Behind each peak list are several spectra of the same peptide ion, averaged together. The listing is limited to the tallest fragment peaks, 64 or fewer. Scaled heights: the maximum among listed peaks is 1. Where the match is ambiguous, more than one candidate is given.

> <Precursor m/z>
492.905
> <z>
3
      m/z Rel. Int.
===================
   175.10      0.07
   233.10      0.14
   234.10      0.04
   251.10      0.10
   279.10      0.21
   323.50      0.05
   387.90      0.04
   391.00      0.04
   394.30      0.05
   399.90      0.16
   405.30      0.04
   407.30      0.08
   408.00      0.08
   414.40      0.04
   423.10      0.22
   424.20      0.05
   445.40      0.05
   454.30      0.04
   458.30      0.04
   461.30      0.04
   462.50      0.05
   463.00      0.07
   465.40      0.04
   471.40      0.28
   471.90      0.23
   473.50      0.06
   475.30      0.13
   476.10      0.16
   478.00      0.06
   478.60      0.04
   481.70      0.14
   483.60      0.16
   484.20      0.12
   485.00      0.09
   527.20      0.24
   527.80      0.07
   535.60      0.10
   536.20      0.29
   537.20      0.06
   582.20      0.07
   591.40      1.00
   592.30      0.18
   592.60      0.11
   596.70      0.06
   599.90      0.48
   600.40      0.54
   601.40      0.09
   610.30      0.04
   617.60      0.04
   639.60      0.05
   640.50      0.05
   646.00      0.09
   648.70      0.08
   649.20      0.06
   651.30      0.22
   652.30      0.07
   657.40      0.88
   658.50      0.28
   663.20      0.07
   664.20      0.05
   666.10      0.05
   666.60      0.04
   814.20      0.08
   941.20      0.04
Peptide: YDQQKYDIFEK, probability 99%
Formula: C68H97N15O22
Calculated monoisotopic mass: 1475.6933 Da
Explained intensity: 39%
Protein: Ribonucleoside-diphosphate reductase 1 subunit beta (nrdB, P69924)
Protein positions: 29-39
Taxon: Escherichia coli
Stretches of unproven order: F9-K11
Labelled peaks: 423.10 (y3), 536.20 (y4), 651.30 (y5), 471.90 (y7++), 535.60 (y8++), 599.90 (y9++), 657.40 (y10++), 279.10 (b2), 407.30 (b3), 663.20 (b5), 471.40 (b7++), 251.10 (a2), 424.20 (y3 isotope), 537.20 (y4 isotope), 652.30 (y5 isotope)

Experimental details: Organism: Escherichia coli. Fragmentation = CID. Expect fragment mass errors of up to 0.5 m/z.